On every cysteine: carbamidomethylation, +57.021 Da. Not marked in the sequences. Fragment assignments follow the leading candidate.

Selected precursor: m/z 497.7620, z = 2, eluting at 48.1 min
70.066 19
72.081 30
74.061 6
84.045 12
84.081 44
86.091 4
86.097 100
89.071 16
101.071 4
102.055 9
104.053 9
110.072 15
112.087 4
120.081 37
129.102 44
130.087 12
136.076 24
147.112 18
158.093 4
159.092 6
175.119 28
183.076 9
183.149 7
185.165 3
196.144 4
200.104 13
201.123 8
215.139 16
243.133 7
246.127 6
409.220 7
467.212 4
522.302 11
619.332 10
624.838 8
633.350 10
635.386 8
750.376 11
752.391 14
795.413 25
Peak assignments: 175.119 y1, 409.220 y3, 522.302 y4, 635.386 y5, 795.413 y6, 200.104 b2, 158.093 y1-NH3, 183.076 b2-NH3, 84.045 Imm-Q-NH3, 86.097 Imm-L/I, 101.071 Imm-Q, 112.087 Imm-R-NH3, 120.081 Imm-F
Peptide: AQCILFSR, probability 0.99
Elemental formula: C43H71N13O12S | Calculated monoisotopic mass: 993.5066 Da | Precursor mass error: +2.9 ppm | Matched intensity: 42% | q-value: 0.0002 | Protein: J domain-containing protein (DPMN_061589, A0A9D4C7B0) | Residues: 1428-1435 | Neutral mass: 993.509 Da | Order not fixed by the main ion series: A1-Q2, F6-S7

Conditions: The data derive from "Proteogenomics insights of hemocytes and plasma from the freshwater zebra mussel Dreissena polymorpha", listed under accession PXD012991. Sample origin: Dreissena polymorpha. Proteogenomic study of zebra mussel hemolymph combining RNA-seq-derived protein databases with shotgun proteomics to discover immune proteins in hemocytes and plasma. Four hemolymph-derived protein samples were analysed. The proteins underwent trypsin digestion. These spectra were measured on Q Exactive.